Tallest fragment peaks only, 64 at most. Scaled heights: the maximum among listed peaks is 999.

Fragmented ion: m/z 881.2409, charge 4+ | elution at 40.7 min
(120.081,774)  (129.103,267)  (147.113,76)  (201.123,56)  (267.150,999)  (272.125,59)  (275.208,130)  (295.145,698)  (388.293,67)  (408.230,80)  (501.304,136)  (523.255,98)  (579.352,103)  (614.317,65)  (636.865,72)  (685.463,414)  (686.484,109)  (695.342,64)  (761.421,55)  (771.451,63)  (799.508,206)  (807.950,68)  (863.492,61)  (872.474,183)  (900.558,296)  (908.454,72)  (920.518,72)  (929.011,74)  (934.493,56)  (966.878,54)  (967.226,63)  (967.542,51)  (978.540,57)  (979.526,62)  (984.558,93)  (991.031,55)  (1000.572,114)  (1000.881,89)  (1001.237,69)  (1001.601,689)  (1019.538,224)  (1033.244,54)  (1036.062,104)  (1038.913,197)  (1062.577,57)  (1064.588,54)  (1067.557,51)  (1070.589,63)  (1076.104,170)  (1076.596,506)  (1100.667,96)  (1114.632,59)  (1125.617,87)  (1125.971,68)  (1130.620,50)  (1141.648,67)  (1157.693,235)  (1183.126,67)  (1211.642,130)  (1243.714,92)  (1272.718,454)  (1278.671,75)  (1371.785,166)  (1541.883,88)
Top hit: FFLDTANVEKIKEFNALGLVDGVTTNPSLIKK
How sure: confident, 99%
Also possible: n/a
PTMs: none
Molecular formula: C162H261N39O48
Theoretical neutral mass: 3520.9181 Da
Error: +4.6 ppm
Intensity explained: 80%
Cleavages seen: 21 of 31
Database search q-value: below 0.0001
Protein's organism: Methanococcus maripaludis
Neutral mass: 3520.934 Da
Marked peaks:
mz,ion
120.081,imm F
129.103,y1-H2O
147.113,y1
201.123,int(VT)
267.150,a2
272.125,int(VDG)
275.208,y2
295.145,b2
388.293,y3
408.230,b3
501.304,y9++
523.255,b4
579.352,y11++
636.865,y12++
685.463,y6
695.342,b6
771.451,y15++
799.508,y7
900.558,y8
908.454,b8
934.493,b16++
966.878,y27+++
991.031,b17++
1000.572,y28+++
1001.601,y9
1019.538,b18++
1038.913,y29+++
1067.557,b19-NH3++
1076.596,y30+++
1100.667,y10
1125.617,b20++
1157.693,y11
1183.126,b21++
1211.642,b22++
1272.718,y12
1278.671,b11
1371.785,y13
1541.883,y15

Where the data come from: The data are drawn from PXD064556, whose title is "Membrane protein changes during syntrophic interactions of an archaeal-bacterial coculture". The study's record names Nitratidesulfovibrio vulgaris str. Hildenborough and Methanococcus maripaludis S2. Experimental condition: treatment: monoculture; material: whole cells; medium: CCMA medium, anaerobic, 37 °C; time: stationary phase. The peptides come from proteins digested with trypsin. Instrument: Orbitrap Exploris 480; fragmentation: HCD.